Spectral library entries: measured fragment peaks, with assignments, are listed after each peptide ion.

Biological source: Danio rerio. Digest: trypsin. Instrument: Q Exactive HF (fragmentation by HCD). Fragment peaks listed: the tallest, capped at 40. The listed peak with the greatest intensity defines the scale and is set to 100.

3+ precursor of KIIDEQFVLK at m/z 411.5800
120.081 41 immonium F
129.067 10
129.103 60 y1-H2O
130.087 25 y1-NH3
147.113 39 y1
186.124 11
187.108 6
196.145 16
197.129 43
197.166 7
201.124 16
204.135 64
214.162 18
225.123 17
229.119 9
260.196 24 y2
339.168 15
341.155 7
351.204 44
352.206 44
355.270 5 b3
359.266 12 y3
393.250 6
402.228 100
409.224 7
425.243 6
426.245 10
452.252 7
453.255 14
464.290 10
465.291 13
470.299 10 b4
506.337 18 y4
579.312 17
580.319 42
599.336 5 b5
600.324 8
616.369 10
617.372 12 y5-NH3
657.346 5
P(correct): 99%

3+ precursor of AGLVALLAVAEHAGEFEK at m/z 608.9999
110.072 31 immonium H
120.081 100 immonium F
129.103 92 y1-H2O
130.087 19 y1-NH3
136.076 39
143.118 26 int(GL-CO)
147.113 49 y1
157.134 24 int(AL-CO)
171.113 30 int(GL)
175.119 22
184.073 20
185.129 36 int(AL)
185.166 29 int(LV-CO)
187.145 40
197.129 19
199.181 18
201.124 23
213.160 21 int(LV)
215.140 24
242.151 89 b3
284.197 27 int(LVA)
298.213 27 int(ALL)
301.443 24
313.225 20
558.774 24 y10++
594.288 29 y11++
632.366 46
650.831 25 y12++
651.332 28 y12++ isotope
680.325 26 y6
684.393 26
707.379 23 y13++
742.894 36 y14++
832.510 23
838.468 20
946.423 19 y8
1003.578 23
1017.466 51 y9
1116.537 28 y10
1187.570 32 y11
P(correct): 99%

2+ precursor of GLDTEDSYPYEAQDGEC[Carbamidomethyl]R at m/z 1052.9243
136.049 4
143.118 3 a2
171.113 4 b2
175.119 2 y1
217.082 4 int(DT)
231.098 2 int(TE)
286.140 4 b3
328.114 3 int(DTE-H2O)
335.150 6 y2
346.125 5 int(DTE)
369.177 3 b4-H2O
387.188 4 b4
443.141 2
461.150 4 int(DTED)
498.220 4 b5-H2O
516.235 2 b5
521.215 19 y4
612.752 2 y10++
613.250 4 b6-H2O
631.258 3 b6
636.242 6 y5
682.269 2
700.280 4 b7-H2O
718.291 4 b7
749.300 2
750.261 2
764.301 7 y6
835.339 18 y7
845.334 3
863.344 6 b8-H2O
881.354 4 b8
964.381 7 y8
1127.443 5 y9
1206.489 3 y10-H2O
1207.479 3 y10-NH3
1224.497 100 y10
1387.561 12 y11
1474.594 9 y12
1589.625 8 y13
1718.676 2 y14
P(correct): 99%

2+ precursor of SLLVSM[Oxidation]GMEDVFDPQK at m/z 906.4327
120.081 18 immonium F
129.103 14 y1-H2O
136.076 14
147.113 11 y1
159.092 10
173.128 14 a2
175.119 9
181.096 16
199.108 9
201.124 36 b2
213.194 18
242.150 12
247.111 100
280.167 9
314.207 38 b3
334.140 7 int(VSM[Oxidation])
372.224 34 y3
443.190 15
487.251 11 y4
614.250 10
634.319 10 y5
700.401 14
791.358 13
847.466 8
890.005 9
942.521 10
977.452 9 y8
1049.416 8
1114.407 12
1165.523 15 y10
1215.636 10
1227.490 20
1252.556 31
1326.567 11
1335.587 17 y12-CH4SO
1336.609 8
1397.585 10
1399.587 22 y12
1454.636 26
1567.703 35
P(correct): 98%